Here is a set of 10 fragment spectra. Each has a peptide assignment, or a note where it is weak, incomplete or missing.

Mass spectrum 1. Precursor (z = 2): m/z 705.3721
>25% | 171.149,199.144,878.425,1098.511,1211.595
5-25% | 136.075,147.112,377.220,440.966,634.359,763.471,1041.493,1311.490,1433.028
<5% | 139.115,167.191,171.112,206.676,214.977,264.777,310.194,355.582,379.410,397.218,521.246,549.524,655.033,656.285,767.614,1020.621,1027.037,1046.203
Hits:
1) VVIGYDEGSIMVK, probability 99%
Molecular formula: C63H104N14O20S; Calculated mass: 1408.7272 Da; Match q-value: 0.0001
Annotated peaks:
mz,ion
136.075,imm(Y)
147.112,y1
171.112,int IG
171.149,a2
199.144,b2
377.220,y3
521.246,y9^2
634.359,y6
878.425,y8
1041.493,y9
1098.511,y10
1211.595,y11

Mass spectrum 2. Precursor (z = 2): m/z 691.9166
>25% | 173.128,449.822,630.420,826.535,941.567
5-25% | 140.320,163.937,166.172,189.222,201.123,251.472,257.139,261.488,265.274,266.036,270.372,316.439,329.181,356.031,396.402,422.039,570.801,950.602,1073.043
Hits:
1) SIQLDPVGVLTLK, probability 90%
Molecular formula: C63H111N15O19; Calculated mass: 1381.8181 Da; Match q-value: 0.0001
Annotated peaks:
mz,ion
173.128,a2
201.123,b2
329.181,b3
630.420,y6
826.535,y8
941.567,y9

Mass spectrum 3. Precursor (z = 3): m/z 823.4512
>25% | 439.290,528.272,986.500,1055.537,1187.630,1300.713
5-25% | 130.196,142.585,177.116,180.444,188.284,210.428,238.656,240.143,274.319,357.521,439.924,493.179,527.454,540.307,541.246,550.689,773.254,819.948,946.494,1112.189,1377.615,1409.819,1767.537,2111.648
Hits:
1) VPETIVSTNNIILQNQDSTILR, probability 60%
Annotated peaks:
mz,ion
540.307,b5
946.494,y8
1055.537,b10
1187.630,y10
1300.713,y11

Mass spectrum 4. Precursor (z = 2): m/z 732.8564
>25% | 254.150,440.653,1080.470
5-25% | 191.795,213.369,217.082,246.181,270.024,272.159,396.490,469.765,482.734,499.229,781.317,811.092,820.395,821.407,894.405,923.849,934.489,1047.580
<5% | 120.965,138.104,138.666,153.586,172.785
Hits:
1) ASLLGELSDESSEK, probability 90%
Molecular formula: C60H101N15O27; Calculated mass: 1463.6991 Da; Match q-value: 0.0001
Annotated peaks:
mz,ion
217.082,int ES
254.150,b3-H2O
272.159,b3
781.317,y7
894.405,y8
1080.470,y10

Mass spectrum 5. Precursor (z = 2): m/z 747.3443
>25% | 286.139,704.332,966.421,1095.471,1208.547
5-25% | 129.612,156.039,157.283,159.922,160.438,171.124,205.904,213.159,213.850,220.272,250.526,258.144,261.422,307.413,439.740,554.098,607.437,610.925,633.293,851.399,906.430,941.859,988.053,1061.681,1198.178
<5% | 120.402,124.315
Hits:
1) DGILEDFATQGGDR, probability 90%
Molecular formula: C62H96N18O25; Calculated mass: 1492.6794 Da; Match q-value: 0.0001
Annotated peaks:
mz,ion
258.144,a3
286.139,b3
633.293,y6
704.332,y7
851.399,y8
966.421,y9
1095.471,y10
1208.547,y11

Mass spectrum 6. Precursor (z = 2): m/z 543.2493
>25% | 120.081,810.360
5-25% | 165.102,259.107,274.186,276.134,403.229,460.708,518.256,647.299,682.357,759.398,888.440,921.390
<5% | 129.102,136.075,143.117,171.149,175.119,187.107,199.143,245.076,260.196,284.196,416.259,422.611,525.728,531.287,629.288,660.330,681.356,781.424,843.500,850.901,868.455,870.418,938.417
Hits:
1) FQYEDEVR, probability 99%
Molecular formula: C48H68N12O17; Calculated mass: 1084.4825 Da; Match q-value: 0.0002
Annotated peaks:
mz,ion
120.081,imm(F)
136.075,imm(Y)
175.119,y1
245.076,int ED
259.107,b2-NH3
274.186,y2
276.134,b2
403.229,y3
460.708,y7-H2O^2
518.256,y4
629.288,y5-H2O
647.299,y5
810.360,y6
921.390,y7-NH3
938.417,y7

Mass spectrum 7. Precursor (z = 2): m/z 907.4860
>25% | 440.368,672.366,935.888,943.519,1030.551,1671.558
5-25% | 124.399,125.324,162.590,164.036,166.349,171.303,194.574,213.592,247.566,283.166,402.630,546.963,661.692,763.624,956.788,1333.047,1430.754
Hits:
1) LSLAGNDLSGTIPSELAR, probability 60%
Annotated peaks:
mz,ion
672.366,y6
943.519,y9
1030.551,y10

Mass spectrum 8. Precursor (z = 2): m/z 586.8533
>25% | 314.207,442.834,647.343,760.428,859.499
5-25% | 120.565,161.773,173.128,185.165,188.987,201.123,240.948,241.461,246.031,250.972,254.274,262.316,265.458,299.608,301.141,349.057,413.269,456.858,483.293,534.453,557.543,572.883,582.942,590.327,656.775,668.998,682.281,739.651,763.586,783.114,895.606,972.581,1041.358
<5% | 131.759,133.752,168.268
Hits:
1) SILVIGSIGTGR, probability 90%
Molecular formula: C51H93N15O16; Calculated mass: 1171.6925 Da; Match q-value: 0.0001
Annotated peaks:
mz,ion
173.128,a2
201.123,b2
314.207,b3
590.327,y6
647.343,y7
760.428,y8
859.499,y9
972.581,y10

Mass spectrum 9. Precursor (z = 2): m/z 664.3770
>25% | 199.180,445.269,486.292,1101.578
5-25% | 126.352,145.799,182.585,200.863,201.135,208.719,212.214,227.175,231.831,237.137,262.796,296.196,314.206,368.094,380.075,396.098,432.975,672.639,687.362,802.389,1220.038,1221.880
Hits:
1) IISLVDNSPELK, probability 90%
Molecular formula: C59H102N14O20; Calculated mass: 1326.7395 Da; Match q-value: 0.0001
Annotated peaks:
mz,ion
199.180,a2
227.175,b2
296.196,b3-H2O
314.206,b3
486.292,y4
687.362,y6
802.389,y7
1101.578,y10

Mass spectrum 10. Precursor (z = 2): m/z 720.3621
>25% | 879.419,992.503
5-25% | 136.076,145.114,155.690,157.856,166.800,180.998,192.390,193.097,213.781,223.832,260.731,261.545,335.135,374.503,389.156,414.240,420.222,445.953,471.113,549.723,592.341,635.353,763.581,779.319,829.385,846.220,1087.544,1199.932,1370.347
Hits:
1) GYNIIEDLYSPR, probability 90%
Molecular formula: C65H98N16O21; Calculated mass: 1438.7092 Da; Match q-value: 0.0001
Annotated peaks:
mz,ion
136.076,imm(Y)
193.097,a2
335.135,b3
635.353,y5
879.419,y7
992.503,y8

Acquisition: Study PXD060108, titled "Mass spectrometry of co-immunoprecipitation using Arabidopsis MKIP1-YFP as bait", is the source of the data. The sample was taken from Arabidopsis thaliana. Digestion enzyme: trypsin. Acquisition was done on Q Exactive. The peak lists were processed by MaxQuant, which moves fragments of known charge to their 1+ m/z.